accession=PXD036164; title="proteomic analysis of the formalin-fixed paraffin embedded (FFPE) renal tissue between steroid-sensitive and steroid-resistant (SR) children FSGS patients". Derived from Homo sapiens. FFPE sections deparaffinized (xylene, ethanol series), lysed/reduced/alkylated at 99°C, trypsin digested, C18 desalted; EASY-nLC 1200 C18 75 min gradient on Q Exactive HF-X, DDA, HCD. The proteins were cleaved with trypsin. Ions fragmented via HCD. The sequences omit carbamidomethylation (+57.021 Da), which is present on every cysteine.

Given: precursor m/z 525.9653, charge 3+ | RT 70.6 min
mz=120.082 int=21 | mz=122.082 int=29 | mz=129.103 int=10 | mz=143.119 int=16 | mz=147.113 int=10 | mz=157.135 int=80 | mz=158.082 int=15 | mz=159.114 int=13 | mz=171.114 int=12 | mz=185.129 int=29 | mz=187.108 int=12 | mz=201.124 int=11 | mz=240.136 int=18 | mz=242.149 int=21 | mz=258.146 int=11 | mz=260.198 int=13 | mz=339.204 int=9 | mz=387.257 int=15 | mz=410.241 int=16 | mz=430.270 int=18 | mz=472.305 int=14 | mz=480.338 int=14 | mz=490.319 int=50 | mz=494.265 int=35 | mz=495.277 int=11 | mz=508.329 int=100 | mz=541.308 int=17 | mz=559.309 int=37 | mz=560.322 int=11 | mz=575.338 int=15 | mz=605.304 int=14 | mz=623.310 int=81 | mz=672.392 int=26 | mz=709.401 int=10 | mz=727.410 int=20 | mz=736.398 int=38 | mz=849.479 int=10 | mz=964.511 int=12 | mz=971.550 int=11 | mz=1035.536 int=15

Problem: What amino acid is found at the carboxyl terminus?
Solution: Lysine, symbol K.

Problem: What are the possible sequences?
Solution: AIGLSVADLIESM[Oxidation]LK (prob. 99%)

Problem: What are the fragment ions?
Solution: 129.103 (y1-H2O) | 143.119 (int IG-CO) | 147.113 (y1) | 157.135 (a2) | 159.114 (int SV-CO) | 171.114 (int IG) | 185.129 (b2) | 187.108 (int SV) | 201.124 (int LS) | 240.136 (int GLS-H2O) | 242.149 (b3) | 258.146 (int GLS) | 260.198 (y2) | 430.270 (y4-CH4SO) | 494.265 (y4) | 559.309 (y5-CH4SO) | 605.304 (y5-H2O) | 623.310 (y5) | 672.392 (y6-CH4SO) | 709.401 (b8-H2O) | 727.410 (b8) | 736.398 (y6) | 849.479 (y7) | 964.511 (y8) | 971.550 (y9-CH4SO) | 1035.536 (y9)

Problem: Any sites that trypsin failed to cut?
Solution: Missed sites: 0.

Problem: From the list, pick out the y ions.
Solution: y1, y2, y4, y5, y6, y7, y8 and y9.

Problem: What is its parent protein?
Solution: L-lactate dehydrogenase B chain (LDHB, P07195), residues 252 to 266.